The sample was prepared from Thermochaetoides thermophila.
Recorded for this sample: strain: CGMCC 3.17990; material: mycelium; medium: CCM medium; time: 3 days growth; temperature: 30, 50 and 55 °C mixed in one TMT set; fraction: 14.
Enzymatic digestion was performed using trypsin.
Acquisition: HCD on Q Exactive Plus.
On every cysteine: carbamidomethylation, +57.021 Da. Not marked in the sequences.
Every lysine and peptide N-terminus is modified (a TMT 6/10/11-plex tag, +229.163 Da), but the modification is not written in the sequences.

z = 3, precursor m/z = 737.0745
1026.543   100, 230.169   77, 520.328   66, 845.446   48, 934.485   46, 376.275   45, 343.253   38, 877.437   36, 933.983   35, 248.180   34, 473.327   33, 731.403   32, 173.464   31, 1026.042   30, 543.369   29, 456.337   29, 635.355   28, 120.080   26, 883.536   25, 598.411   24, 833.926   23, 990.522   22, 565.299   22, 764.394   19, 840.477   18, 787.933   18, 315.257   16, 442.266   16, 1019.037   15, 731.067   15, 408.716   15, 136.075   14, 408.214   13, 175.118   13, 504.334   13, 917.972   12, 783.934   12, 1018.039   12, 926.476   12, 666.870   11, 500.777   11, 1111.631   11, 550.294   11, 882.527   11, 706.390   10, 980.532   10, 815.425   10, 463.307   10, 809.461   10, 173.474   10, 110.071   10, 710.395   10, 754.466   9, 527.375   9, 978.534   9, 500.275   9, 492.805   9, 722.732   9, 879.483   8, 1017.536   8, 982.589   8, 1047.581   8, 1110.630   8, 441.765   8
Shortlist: none found
Neutral mass: 2208.202 Da